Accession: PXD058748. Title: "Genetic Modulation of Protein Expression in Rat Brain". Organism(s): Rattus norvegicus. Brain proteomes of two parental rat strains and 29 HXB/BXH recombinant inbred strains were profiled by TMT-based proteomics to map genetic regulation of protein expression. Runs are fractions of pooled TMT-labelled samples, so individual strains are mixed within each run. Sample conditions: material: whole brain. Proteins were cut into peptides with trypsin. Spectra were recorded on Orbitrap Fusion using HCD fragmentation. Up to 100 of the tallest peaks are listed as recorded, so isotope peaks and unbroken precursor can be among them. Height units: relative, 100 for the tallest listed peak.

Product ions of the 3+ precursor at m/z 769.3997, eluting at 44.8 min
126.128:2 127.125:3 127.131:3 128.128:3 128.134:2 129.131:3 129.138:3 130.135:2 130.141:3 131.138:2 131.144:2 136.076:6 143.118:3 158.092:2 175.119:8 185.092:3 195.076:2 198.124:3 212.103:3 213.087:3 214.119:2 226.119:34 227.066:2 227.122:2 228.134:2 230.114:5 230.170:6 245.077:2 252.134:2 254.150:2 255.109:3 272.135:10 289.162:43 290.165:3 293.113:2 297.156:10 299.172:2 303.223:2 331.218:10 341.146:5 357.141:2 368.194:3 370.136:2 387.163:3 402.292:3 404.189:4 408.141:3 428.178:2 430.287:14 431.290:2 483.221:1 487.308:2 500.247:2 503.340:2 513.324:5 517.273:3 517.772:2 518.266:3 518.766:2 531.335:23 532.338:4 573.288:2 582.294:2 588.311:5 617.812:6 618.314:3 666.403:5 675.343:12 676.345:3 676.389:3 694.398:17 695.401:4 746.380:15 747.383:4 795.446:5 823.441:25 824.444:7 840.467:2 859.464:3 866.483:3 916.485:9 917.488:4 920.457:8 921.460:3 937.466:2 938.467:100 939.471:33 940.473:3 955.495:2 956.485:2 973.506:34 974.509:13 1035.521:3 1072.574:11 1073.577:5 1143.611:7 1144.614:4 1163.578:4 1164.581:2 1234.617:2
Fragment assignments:
ion	m/z
y1 +R	175.12
y2 +N	289.16
y3 +D	404.19
y4 +L	517.27
y5 +A	588.31
y6 +S	675.34
y7 +A	746.38
y8 +L	859.46
y9 +G	916.49
y10 +G	973.51
y11 +V	1072.57
y12 +A	1143.61
b1 +[TMT6plex]-T	331.22
b2 +V	430.29
b3 +T	531.34
b4 +Y	694.40
b5 +E	823.44
b6 +D	938.47
b7 +P	1035.52
b8 +Q	1163.58
b9 +A	1234.62
y1-NH3	158.09
y2-NH3	272.14
y3-NH3	387.16
y4-NH3	500.25
y10-H2O	955.50
y10-NH3	956.49
b3-H2O	513.32
b4-H2O	676.39
b6-H2O	920.46
a1	303.22
a2	402.29
a3	503.34
a4	666.40
a5	795.45
DP-CO internal	185.09
PQ-CO internal	198.12
ASA-H2O internal	212.10
DP internal	213.09
VGG internal	214.12
PQ internal	226.12
ED-H2O internal	227.07
AVG internal	228.13
ASA internal	230.11
ED internal	245.08
YE internal	293.11
PQA internal	297.16
QAV internal	299.17
DPQ internal	341.15
YED internal	408.14
imm(Y)	136.08
intact tag	230.17
reporter	126.13
reporter	127.13
reporter	127.13
reporter	128.13
reporter	128.13
reporter	129.13
reporter	129.14
reporter	130.14
reporter	130.14
reporter	131.14
reporter	131.14
PQ internal isotope	227.12
y2 isotope	290.17
b2 isotope	431.29
b3 isotope	532.34
y6 isotope	676.35
b4 isotope	695.40
y7 isotope	747.38
b5 isotope	824.44
y9 isotope	917.49
b6-H2O isotope	921.46
b6 isotope	939.47
b6 2nd isotope	940.47
y10 isotope	974.51
y11 isotope	1073.58
y12 isotope	1144.61
b8 isotope	1164.58
Proposed peptide: [TMT6plex]-TVTYEDPQAVGGLASALDNR
Est. probability: 99%
PTMs: a TMT 6/10/11-plex tag on the N-terminus
Calculated monoisotopic mass: 2305.1753 Da
Precursor error: +0.9 ppm
Bonds covered: 19 of 19
Neutral mass: 2305.177 Da
Order not shown by the fragments: none